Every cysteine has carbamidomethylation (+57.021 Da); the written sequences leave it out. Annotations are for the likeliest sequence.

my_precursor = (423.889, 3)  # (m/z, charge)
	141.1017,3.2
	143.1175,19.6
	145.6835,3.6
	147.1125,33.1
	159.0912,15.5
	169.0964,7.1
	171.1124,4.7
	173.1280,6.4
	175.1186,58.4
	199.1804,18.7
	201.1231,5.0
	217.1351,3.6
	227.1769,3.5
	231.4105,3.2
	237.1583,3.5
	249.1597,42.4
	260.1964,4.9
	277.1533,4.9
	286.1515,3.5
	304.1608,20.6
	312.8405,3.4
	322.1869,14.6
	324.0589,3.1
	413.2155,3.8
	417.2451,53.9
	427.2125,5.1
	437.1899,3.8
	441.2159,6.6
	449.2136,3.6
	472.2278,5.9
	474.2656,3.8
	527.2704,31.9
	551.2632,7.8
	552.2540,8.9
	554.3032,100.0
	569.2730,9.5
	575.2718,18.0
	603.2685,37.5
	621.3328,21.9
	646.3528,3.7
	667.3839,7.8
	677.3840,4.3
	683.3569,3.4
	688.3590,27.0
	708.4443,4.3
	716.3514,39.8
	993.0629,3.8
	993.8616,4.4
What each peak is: y1 +R 175.1186, y2 +E 304.1608, y3 +I 417.2451, y4 +H 554.3032, y5 +L 667.3839, b2 +RE 286.1515, b3 +W 472.2278, b4 +M 603.2685, b5 +L 716.3514, b6++ +H 427.2125, a4 575.2718, a5 688.3590, immonium W 159.0912
Assignment: REWMLHIER
Match probability: 0.99
Modifications: none
Molecular formula: C56H88N18O14S
Matched intensity: 56%
From protein: Uncharacterized protein ZK632.12 (ZK632.12, P34657)
Position in protein: 120-128
Species: Caenorhabditis elegans
Measured neutral mass: 1268.645 Da

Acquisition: Sampled organism(s): Caenorhabditis elegans. Sample conditions: material: whole worm lysate, RNA bait pulldown; time: gravid adult; medium: NGM plates with E. coli HB101. The proteins had been digested by trypsin. Analysis was carried out on Q Exactive. The peak lists were processed by MaxQuant, which moves fragments of known charge to their 1+ m/z.